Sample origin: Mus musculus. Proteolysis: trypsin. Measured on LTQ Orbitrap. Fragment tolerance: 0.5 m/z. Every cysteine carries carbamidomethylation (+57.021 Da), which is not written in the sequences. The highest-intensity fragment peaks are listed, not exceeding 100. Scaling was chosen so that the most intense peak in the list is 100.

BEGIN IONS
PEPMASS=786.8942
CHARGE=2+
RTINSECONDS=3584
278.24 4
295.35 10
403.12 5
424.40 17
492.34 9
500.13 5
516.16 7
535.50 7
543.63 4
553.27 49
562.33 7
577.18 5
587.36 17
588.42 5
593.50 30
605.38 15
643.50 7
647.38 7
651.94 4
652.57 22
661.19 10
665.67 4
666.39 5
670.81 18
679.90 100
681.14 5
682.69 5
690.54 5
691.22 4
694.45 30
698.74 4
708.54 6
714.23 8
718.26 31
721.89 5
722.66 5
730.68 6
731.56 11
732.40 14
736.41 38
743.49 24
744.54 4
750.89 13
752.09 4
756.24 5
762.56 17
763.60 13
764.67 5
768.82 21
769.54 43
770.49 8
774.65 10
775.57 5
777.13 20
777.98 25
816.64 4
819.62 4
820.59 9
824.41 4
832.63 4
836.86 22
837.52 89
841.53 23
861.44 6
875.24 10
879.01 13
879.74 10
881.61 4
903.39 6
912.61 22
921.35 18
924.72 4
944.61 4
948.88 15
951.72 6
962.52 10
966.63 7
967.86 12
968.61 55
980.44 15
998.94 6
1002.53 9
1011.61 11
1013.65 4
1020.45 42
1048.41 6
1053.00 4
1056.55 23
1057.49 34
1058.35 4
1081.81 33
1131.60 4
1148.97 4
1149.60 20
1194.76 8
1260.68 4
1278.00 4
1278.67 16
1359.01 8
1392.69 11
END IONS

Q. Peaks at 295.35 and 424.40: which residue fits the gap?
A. Observed difference: 129.05. Matching residue: glutamate (E). Residue mass: 129.04.

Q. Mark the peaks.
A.
mz,ion
278.24,y2-NH3+
295.35,y2+
424.40,y3+
492.34,b5+
553.27,y4+
587.36,b6-H2O+
588.42,b6-H2O+ isotope
605.38,b6+
652.57,y5+
718.26,b7-H2O+
736.41,b7+
777.98,parent-H2O++
837.52,y7+
903.39,b9-H2O+
921.35,b9+
968.61,y8+
1002.53,b10-H2O+
1020.45,b10+
1081.81,y9+
1131.60,b11-H2O+
1149.60,b11+
1194.76,y10+
1260.68,b12-H2O+
1278.67,b12+
1392.69,b13+

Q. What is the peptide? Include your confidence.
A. GASYLLMGQVEENR(+6) - 99%

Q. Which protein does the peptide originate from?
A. Procollagen C-endopeptidase enhancer 1 (Pcolce, Q61398), residues 418 to 431.

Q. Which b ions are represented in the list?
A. b5, b6, b7, b9, b10, b11, b12 and b13.

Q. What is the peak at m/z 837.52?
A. m/z 837.52 is identified as y7+, representing the last 7 residues (GQVEENR), charge 1+.